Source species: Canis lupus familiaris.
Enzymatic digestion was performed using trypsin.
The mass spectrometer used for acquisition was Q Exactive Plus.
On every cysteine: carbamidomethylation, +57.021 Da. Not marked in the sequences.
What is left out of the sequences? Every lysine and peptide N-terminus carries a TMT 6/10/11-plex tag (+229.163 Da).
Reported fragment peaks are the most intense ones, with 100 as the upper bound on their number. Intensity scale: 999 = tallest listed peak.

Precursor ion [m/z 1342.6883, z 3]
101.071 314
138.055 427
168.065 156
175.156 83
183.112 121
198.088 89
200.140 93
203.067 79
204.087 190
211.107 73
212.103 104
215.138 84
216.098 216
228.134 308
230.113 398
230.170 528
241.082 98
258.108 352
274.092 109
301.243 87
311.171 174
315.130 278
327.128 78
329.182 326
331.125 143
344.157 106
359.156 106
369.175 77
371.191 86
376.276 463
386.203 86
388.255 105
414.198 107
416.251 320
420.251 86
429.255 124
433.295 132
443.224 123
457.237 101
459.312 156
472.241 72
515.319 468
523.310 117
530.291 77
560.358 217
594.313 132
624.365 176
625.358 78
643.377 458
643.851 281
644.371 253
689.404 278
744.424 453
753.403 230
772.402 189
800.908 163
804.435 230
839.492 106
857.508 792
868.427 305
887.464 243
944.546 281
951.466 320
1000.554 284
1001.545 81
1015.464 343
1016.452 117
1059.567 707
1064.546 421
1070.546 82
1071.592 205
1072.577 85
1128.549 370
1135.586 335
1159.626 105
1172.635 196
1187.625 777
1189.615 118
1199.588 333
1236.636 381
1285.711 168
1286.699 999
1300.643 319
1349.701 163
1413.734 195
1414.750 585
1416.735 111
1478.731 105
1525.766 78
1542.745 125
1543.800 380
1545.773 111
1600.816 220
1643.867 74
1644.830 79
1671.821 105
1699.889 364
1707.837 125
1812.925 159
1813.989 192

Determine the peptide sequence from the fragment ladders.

With a charge of 3+, the precursor at m/z 1342.6883 amounts to 4025.043 Da as a neutral molecule.

y ladder, starting at 19.018 for water plus a proton, read from the C-terminus:
y1 376.276: +357.258 = K(+229.16)
y2 523.310: +147.034 = M(+15.99)
y3 624.365: +101.055 = T
y4 753.403: +129.038 = E
y5 868.427: +115.024 = D
y6 1015.464: +147.037 = M(+15.99)
y7 1128.549: +113.085 = L/I
y8 1199.588: +71.039 = A
y9 1300.643: +101.055 = T
From the end of the y ladder to the whole peptide (MH+): 2725.41 = a stretch of undetermined residues

Starting from a proton (1.007), the b series reads from the N-terminus:
b1 416.251: +415.244 = W with the terminal +229.16
b2 515.319: +99.068 = V
b3 643.377: +128.058 = Q
b4 744.424: +101.047 = T
b5 857.508: +113.084 = L/I
b6 944.546: +87.038 = S
b7 1059.567: +115.021 = D
b8 1187.625: +128.058 = Q
b9 1286.699: +99.074 = V
b10 1414.750: +128.051 = Q
b11 1543.800: +129.050 = E
b12 1600.816: +57.016 = G
b13 1699.889: +99.073 = V

Across the two ladders, b 1699.889 to the complement of y 1300.643: 1026.53 = a stretch of undetermined residues

What the steps support is WVQTLSDQVQEGV(1026.53 Da)TALM[Oxidation]DETM[Oxidation]K; they leave the rest open. I and L are not distinguished.

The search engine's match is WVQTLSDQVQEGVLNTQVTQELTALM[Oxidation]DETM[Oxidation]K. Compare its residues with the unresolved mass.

- LNTQVTQEL: calculated 1026.535, observed 1026.53
The whole peptide comes to 4025.038 Da, against 4025.043 measured.

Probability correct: 99%
Labelled peaks: 101.071 is Q immonium, 198.088 is internal NT-H2O, 200.140 is internal VQ-CO, 203.067 is internal SD, 212.103 is internal QT-H2O, 215.138 is internal TL, 216.098 is internal NT, 228.134 is internal VQ, 230.113 is internal QT, 230.170 is cleaved tag, 258.108 is internal QE, 311.171 is internal VQT-H2O, 315.130 is internal QEG, 329.182 is internal VQT, 331.125 is internal SDQ, 344.157 is internal NTQ, 359.156 is internal TQE, 371.191 is internal QEL, 376.276 is y1, 388.255 is a1, 414.198 is internal VQEG, 416.251 is b1, 443.224 is internal NTQV, 459.312 is y2-CH4SO, 472.241 is internal TQEL, 515.319 is b2, 523.310 is y2, 560.358 is y3-CH4SO, 624.365 is y3, 643.377 is b3, 689.404 is y4-CH4SO, 744.424 is b4, 753.403 is y4, 804.435 is y5-CH4SO, 839.492 is b5-H2O, 857.508 is b5, 868.427 is y5, 944.546 is b6, 951.466 is y6-CH4SO, 1015.464 is y6, 1059.567 is b7, 1064.546 is y7-CH4SO, 1128.549 is y7, 1135.586 is y8-CH4SO, 1159.626 is a8, 1187.625 is b8, 1199.588 is y8, 1236.636 is y9-CH4SO, 1286.699 is b9, 1300.643 is y9, 1414.750 is b10, 1542.745 is y11, 1543.800 is b11, 1600.816 is b12, 1699.889 is b13